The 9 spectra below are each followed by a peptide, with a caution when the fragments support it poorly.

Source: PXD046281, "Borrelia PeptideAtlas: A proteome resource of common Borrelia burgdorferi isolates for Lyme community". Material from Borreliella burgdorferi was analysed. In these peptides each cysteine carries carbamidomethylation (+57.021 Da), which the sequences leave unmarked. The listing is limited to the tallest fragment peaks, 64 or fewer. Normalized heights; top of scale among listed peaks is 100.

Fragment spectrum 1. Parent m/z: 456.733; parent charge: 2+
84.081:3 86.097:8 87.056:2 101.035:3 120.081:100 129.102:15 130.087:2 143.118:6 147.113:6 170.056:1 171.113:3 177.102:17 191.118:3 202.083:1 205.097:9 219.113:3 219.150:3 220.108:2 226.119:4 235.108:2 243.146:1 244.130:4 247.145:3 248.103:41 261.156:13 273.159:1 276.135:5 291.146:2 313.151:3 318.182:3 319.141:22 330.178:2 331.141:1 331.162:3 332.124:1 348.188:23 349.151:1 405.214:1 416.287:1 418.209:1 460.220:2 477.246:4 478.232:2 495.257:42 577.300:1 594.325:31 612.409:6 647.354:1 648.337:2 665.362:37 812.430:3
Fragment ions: 147.113 = y1, 261.156 = y2, 348.188 = y3, 495.257 = y4, 594.325 = y5, 665.362 = y6, 812.430 = y7, 129.102 = y1-H2O, 130.087 = y1-NH3, 243.146 = y2-H2O, 244.130 = y2-NH3, 330.178 = y3-H2O, 331.162 = y3-NH3, 477.246 = y4-H2O, 478.232 = y4-NH3, 577.300 = y5-NH3, 647.354 = y6-H2O, 648.337 = y6-NH3, 219.113 = a2, 143.118 = AV-CO internal, 171.113 = AV internal, 202.083 = SN internal, 219.150 = VF-CO internal, 235.108 = FS internal, 247.145 = VF internal, 318.182 = FAV internal, 331.141 = FSN-H2O internal, 349.151 = FSN internal, 405.214 = AVFS internal, 84.081 = K-NH3 immonium, 87.056 = N immonium, 120.081 = F immonium
Matches: {"[+42.0106]-GFAVFSNK via the M+1 peak": "good, 90%"}
Monoisotopic mass: 910.4549 Da; Observed mass: 911.451 Da (M+1 peak)

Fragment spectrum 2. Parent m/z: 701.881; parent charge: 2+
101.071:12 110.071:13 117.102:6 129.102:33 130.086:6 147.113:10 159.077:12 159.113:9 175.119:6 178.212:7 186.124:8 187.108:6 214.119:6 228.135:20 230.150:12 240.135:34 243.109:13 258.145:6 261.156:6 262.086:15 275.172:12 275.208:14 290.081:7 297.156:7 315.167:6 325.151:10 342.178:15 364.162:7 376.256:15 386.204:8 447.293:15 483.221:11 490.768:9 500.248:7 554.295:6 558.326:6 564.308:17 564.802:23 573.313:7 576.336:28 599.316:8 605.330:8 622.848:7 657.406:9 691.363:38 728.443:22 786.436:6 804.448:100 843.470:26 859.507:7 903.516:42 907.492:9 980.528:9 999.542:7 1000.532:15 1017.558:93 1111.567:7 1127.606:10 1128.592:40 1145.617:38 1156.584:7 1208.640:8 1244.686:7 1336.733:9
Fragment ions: no assignments
Matches: unknown
Observed mass: 1401.747 Da

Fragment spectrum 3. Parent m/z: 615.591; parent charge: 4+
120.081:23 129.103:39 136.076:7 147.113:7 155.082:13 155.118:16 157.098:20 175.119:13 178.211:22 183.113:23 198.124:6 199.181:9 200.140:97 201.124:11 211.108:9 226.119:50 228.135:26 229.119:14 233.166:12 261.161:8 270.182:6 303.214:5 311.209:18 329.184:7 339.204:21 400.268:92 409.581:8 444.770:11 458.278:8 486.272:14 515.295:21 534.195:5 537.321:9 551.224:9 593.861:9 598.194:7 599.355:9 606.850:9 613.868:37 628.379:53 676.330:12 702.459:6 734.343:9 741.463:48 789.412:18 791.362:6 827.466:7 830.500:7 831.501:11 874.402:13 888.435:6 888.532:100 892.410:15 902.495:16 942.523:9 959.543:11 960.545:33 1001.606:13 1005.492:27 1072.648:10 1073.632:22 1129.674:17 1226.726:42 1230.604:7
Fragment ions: 175.119 = y1, 303.214 = y2, 400.268 = y3, 515.295 = y4, 628.379 = y5, 741.463 = y6, 888.532 = y7, 444.770 = y7 2+, 1072.648 = y9, 1129.674 = y10, 1226.726 = y11, 613.868 = y11 2+, 409.581 = y11 3+, 228.135 = b2, 329.184 = b3, 211.108 = b2-NH3, 200.140 = a2, 155.082 = PG internal, 201.124 = ID-CO internal, 226.119 = PGA internal, 229.119 = ID internal, 233.166 = IF-CO internal, 261.161 = IF internal, 339.204 = LPGA internal, 486.272 = PGAIF internal, 599.355 = PGAIFI internal, 120.081 = F immonium
Matches: {"NLTGIKDM[+15.9949]ETLPGAIFIIDPKR via the M+1 peak": "firm, 99%"}
Monoisotopic mass: 2457.3301 Da; Observed mass: 2458.335 Da (M+1 peak)

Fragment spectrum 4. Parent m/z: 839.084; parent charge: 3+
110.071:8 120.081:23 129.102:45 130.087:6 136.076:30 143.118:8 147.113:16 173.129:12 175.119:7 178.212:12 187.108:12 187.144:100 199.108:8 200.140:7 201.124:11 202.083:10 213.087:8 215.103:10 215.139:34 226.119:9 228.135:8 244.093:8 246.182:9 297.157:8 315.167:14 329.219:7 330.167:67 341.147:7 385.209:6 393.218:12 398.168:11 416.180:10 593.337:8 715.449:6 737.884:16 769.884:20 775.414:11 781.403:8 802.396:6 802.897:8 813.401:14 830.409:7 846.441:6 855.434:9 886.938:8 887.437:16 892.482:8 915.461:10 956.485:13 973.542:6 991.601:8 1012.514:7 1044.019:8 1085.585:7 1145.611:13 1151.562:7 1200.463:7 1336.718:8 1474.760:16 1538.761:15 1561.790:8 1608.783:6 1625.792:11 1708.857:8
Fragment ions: 147.113 = y1, 246.182 = y2, 393.218 = y3, 593.337 = y5, 956.485 = y8, 1538.761 = y13, 769.884 = y13 2+, 1625.792 = y14, 813.401 = y14 2+, 886.938 = y15 2+, 1044.019 = y18 2+, 215.139 = b2, 330.167 = b3, 129.102 = y1-H2O, 130.087 = y1-NH3, 329.219 = y3-CH4SO, 892.482 = y8-CH4SO, 1474.760 = y13-CH4SO, 737.884 = y13-CH4SO 2+, 1561.790 = y14-CH4SO, 1608.783 = y14-NH3, 781.403 = y14-CH4SO 2+, 1708.857 = y15-CH4SO, 187.144 = a2, 173.129 = SI-CO internal, 187.108 = DV-CO internal, 201.124 = SI internal, 202.083 = NS internal, 213.087 = PD internal, 215.103 = DV internal, 244.093 = DQ internal, 297.157 = NSI-H2O internal, 315.167 = NSI internal, 341.147 = PDQ internal, 416.180 = DVNS internal, 120.081 = F immonium, 887.437 = y15 2+ isotope
Matches: {"TLDVNSIFSPDQNKSEFSIM[+15.9949]VK": "firm, 99%"}
Monoisotopic mass: 2514.2312 Da; Observed mass: 2514.230 Da

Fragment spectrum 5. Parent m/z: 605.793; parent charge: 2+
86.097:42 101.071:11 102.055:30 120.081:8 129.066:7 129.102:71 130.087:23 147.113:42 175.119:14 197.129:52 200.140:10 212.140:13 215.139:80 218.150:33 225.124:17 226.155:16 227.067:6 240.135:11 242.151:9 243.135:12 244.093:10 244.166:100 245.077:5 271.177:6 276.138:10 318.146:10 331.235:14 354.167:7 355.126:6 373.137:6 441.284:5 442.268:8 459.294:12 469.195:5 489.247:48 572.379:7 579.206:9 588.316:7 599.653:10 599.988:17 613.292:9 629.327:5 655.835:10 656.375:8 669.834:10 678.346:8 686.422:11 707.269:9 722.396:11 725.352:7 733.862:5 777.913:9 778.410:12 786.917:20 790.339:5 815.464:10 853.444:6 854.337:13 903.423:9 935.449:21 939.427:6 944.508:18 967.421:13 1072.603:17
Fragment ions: 147.113 = y1, 244.166 = y2, 935.449 = y8, 276.138 = b2, 707.269 = b6, 854.337 = b7, 967.421 = b8, 129.102 = y1-H2O, 130.087 = y1-NH3, 226.155 = y2-H2O, 212.140 = b2-CH4SO, 790.339 = b7-CH4SO, 903.423 = b8-CH4SO, 939.427 = a8, 86.097 = L/I immonium, 120.081 = F immonium
Matches: {"M[+15.9949]KSNDDFIPK": "firm, 99%"}
Monoisotopic mass: 1209.5700 Da; Observed mass: 1209.571 Da

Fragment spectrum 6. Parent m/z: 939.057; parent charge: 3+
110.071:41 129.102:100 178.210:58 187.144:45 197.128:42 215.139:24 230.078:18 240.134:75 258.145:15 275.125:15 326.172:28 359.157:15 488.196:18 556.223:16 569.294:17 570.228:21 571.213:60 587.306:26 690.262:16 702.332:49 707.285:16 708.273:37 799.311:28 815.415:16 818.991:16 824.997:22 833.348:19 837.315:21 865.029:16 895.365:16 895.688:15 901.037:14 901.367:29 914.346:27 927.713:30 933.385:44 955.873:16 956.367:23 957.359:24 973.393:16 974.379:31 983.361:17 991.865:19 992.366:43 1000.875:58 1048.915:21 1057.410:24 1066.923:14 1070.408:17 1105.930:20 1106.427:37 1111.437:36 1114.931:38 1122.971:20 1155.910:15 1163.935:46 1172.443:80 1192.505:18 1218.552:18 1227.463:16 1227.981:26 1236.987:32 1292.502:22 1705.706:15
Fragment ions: 571.213 = y5, 708.273 = y6, 837.315 = y7, 974.379 = y8, 1111.437 = y9, 556.223 = y9 2+, 799.311 = y13 2+, 957.359 = y16 2+, 1000.875 = y17 2+, 1057.410 = y18 2+, 1114.931 = y19 2+, 1172.443 = y20 2+, 901.367 = y23 3+, 215.139 = b2, 587.306 = b5, 702.332 = b6, 815.415 = b7, 1218.552 = b11, 1122.971 = b19 2+, 690.262 = y6-H2O, 956.367 = y8-H2O, 991.865 = y17-H2O 2+, 992.366 = y17-NH3 2+, 1105.930 = y19-H2O 2+, 1106.427 = y19-NH3 2+, 1163.935 = y20-NH3 2+, 1227.981 = y21-NH3 2+, 1292.502 = y22-NH3 2+, 197.128 = b2-H2O, 326.172 = b3-H2O, 569.294 = b5-H2O, 187.144 = a2, 933.385 = precursor-NH3 3+, 230.078 = ND internal, 240.134 = EK-H2O internal, 258.145 = EK internal, 275.125 = HH internal, 359.157 = KDD internal, 488.196 = EKDD internal, 110.071 = H immonium
Matches: {"LTEKDDISSNDNQEDHHEHHN[+0.9840]NAD": "tentative, 55%", "LTEKDDISSNDNQEDHHEHHNN[+0.9840]AD": "tentative, 40%"}
Observed mass: 2814.149 Da

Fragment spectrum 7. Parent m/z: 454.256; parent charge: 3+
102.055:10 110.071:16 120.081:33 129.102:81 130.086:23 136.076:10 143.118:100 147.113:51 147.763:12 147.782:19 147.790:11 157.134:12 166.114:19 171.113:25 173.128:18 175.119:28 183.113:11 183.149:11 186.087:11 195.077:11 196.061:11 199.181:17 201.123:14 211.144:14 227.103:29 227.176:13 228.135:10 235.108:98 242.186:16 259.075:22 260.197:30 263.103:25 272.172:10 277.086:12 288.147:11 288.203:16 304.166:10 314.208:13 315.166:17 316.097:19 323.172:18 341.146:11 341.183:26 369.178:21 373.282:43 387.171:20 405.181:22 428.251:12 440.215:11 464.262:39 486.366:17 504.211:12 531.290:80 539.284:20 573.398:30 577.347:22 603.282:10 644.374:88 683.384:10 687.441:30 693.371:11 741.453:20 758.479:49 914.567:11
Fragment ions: 147.113 = y1, 260.197 = y2, 373.282 = y3, 486.366 = y4, 573.398 = y5, 687.441 = y6, 758.479 = y7, 914.567 = y9, 171.113 = b2, 504.211 = b5, 603.282 = b6, 129.102 = y1-H2O, 130.086 = y1-NH3, 242.186 = y2-H2O, 741.453 = y7-NH3, 440.215 = b5-CH4SO, 539.284 = b6-CH4SO, 143.118 = a2, 228.135 = GVA internal, 314.208 = SIL internal, 315.166 = NSI internal, 428.251 = NSIL internal, 102.055 = E immonium
Matches: {"GIEM[+15.9949]GVANSILIK": "firm, 99%"}
Monoisotopic mass: 1359.7432 Da; Observed mass: 1359.746 Da

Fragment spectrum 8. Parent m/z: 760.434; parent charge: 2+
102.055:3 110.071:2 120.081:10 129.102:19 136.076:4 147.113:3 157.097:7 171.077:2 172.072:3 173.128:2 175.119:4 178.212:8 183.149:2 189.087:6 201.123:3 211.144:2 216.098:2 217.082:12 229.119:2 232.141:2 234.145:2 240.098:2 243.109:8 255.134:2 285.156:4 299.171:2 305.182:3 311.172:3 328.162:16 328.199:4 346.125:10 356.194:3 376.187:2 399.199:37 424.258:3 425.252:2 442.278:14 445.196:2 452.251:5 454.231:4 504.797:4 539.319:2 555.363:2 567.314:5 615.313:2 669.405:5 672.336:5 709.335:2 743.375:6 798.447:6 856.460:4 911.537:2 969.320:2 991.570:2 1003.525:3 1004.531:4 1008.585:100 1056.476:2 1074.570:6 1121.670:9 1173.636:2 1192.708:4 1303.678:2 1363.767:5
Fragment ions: 175.119 = y1, 232.141 = y2, 442.278 = y4, 555.363 = y5, 669.405 = y6, 798.447 = y7, 911.537 = y8, 1008.585 = y9, 504.797 = y9 2+, 1121.670 = y10, 1192.708 = y11, 328.199 = y3-NH3, 425.252 = y4-NH3, 183.149 = LP-CO internal, 211.144 = LP internal, 454.231 = PLEN internal, 567.314 = PLENI internal, 102.055 = E immonium
Matches: {"[+42.0106]-IGN[+0.9840]ALPLENIPIGR": "good, 85%"}
Monoisotopic mass: 1518.8406 Da; Observed mass: 1518.853 Da

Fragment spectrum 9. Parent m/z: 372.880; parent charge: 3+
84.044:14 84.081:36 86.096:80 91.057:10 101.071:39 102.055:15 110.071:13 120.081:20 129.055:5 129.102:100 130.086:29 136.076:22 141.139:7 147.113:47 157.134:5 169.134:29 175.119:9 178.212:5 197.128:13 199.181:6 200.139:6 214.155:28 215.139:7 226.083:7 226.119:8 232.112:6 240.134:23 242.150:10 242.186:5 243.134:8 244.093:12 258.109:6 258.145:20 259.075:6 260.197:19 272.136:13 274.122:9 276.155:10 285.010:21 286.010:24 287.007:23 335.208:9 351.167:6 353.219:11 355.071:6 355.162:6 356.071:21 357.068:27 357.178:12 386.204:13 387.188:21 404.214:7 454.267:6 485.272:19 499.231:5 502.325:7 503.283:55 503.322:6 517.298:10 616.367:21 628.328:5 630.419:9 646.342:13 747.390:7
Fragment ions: no assignments
Matches: no reliable match
Observed mass: 1115.618 Da